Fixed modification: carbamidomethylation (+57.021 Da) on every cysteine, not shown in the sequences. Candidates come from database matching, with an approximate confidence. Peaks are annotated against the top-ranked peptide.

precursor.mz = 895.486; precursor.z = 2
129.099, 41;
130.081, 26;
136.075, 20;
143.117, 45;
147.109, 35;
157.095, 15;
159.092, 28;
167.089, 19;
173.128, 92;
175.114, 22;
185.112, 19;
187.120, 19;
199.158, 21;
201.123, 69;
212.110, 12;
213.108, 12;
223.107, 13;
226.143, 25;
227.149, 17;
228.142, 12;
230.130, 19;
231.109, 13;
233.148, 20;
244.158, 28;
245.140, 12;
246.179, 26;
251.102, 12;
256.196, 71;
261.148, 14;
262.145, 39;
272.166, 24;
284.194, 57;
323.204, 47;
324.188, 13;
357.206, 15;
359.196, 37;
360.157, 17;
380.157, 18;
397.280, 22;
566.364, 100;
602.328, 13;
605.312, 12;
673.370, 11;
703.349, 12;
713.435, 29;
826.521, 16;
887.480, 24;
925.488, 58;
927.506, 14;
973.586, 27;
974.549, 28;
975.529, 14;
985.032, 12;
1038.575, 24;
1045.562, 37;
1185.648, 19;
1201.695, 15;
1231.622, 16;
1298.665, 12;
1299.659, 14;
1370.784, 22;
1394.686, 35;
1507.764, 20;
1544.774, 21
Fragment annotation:
ion	m/z
y2+	246.179
y5+	605.312
b8+	925.488
b9+	1038.575
b10+	1185.648
b13+	1544.774
Match: RPVNVPFDIFTEEVK, 0.90
PTMs: none
Theoretical neutral mass: 1788.9410 Da
Bonds covered: 4 of 14
Source protein: Potassium voltage-gated channel subfamily A member 4 (Kcna4, Q61423)
Observed mass: 1788.957 Da
Residues whose order the peaks leave open: R1-D8, T11-E13, V14-K15

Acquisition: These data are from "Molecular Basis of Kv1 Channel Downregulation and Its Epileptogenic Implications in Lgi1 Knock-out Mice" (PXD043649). Biological source: Mus musculus. The sample: extract: anti-Kv1.2 immunoprecipitate (CHAPS-solubilised). The protease here was trypsin. The instrument used was Q Exactive.